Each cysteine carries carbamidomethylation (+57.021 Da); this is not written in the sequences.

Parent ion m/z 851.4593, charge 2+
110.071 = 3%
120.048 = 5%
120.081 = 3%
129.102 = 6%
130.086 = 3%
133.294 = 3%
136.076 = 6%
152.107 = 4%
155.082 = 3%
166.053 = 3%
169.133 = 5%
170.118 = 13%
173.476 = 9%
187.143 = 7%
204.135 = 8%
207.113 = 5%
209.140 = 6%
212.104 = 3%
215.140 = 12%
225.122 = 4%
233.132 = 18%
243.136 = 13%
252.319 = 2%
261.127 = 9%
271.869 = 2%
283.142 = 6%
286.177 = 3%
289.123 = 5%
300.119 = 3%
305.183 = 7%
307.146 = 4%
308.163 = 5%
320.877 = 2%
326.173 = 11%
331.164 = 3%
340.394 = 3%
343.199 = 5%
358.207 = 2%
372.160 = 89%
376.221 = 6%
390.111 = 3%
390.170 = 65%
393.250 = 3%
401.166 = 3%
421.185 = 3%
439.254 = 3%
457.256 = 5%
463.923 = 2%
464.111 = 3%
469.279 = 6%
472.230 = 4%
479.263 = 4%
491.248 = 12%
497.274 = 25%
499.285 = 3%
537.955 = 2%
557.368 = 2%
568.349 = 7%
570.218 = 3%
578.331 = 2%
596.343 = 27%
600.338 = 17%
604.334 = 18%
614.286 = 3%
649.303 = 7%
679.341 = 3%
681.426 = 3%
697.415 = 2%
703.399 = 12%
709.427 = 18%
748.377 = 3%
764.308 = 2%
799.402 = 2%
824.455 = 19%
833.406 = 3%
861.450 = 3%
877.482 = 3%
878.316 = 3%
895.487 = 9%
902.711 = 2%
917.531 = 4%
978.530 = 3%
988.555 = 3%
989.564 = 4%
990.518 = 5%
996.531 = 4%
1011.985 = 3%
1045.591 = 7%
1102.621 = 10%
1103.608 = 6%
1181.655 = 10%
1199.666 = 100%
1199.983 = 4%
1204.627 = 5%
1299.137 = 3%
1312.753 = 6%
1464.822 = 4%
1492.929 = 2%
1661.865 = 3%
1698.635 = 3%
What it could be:
* ELM[Oxidation]IPGGAK[hydroxyisobutyryl]VIDATGK, 0.90
Modified residues: oxidation on M3 and hydroxyisobutyrylation on K9 | Theoretical neutral mass: 1700.9019 Da | Precursor mass error: +1.3 ppm | Bonds covered: 12 of 15 | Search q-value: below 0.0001 | Precursor neutral mass: 1700.904 Da | Residues whose order the peaks leave open: E1-L2, G7-A8, G15-K16
Ions assigned:
mz,ion
204.135,y2
305.183,y3
376.221,y4
491.248,y5
604.334,y6
703.399,y7
917.531,y8
1045.591,y10
1102.621,y11
1199.666,y12
600.338,y12++
1312.753,y13
243.136,b2
390.170,b3
129.102,y1-H2O
130.086,y1-NH3
358.207,y4-H2O
1181.655,y12-H2O
225.122,b2-H2O
326.173,b3-CH4SO
372.160,b3-H2O
439.254,b4-CH4SO
215.140,a2
155.082,int(PG)
212.104,int(PGG)
233.132,int(LM[Oxidation]-CO)
261.127,int(LM[Oxidation])
283.142,int(PGGA)
286.177,int(AK[hydroxyisobutyryl])
343.199,int(GAK[hydroxyisobutyryl])
497.274,int(PGGAK[hydroxyisobutyryl])
596.343,int(PGGAK[hydroxyisobutyryl]V)

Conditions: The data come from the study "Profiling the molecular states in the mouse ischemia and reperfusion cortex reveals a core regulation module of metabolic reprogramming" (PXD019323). Organism of origin: Mus musculus. The peptides come from proteins digested with trypsin. The peptide ions were fragmented by HCD; the mass spectrometer was Q Exactive Plus.